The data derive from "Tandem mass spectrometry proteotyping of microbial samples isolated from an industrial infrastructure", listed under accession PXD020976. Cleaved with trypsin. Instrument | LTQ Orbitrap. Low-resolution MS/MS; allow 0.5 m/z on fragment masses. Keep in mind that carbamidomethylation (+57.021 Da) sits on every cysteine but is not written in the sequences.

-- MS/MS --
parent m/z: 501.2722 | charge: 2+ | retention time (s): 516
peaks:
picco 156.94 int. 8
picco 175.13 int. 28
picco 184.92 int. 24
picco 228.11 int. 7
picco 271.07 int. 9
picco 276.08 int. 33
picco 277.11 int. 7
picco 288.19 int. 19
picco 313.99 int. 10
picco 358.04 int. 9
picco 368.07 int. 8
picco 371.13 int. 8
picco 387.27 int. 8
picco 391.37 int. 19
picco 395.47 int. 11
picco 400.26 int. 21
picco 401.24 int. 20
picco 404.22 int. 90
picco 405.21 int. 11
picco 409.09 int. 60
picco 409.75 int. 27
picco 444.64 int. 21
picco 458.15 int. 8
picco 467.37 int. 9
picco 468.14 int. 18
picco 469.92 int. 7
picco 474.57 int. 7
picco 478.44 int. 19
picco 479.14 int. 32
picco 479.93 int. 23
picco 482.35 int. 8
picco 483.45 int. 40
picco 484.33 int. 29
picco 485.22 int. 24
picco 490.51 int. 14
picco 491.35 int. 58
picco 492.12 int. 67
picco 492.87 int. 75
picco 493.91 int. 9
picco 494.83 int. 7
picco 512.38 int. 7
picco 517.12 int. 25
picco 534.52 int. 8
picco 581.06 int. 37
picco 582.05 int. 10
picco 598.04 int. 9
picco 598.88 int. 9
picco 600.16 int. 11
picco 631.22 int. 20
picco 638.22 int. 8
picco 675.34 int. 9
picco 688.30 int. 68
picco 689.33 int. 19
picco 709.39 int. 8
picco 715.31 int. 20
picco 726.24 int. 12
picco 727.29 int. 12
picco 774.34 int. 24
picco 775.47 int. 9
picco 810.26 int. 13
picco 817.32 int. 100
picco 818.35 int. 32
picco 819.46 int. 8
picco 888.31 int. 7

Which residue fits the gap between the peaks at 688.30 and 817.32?
The gap equals 129.02 and corresponds to glutamate (E), which has a residue mass of 129.04.

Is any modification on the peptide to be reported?
No, there is none to report.

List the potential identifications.
LAEGNIQTR (firm, 99%)

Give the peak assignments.
  175.13 y1
  276.08 y2
  404.22 y3
  517.12 y4
  631.22 y5
  688.30 y6
  817.32 y7
  409.09 y7^2
  888.31 y8
  444.64 y8^2
  184.92 b2
  313.99 b3
  371.13 b4
  726.24 b7
  468.14 b5-17
  810.26 b8-17
  156.94 a2 or y1-18
  492.12 p-18^2
  405.21 y3 iso1
  689.33 y6 iso1
  818.35 y7 iso1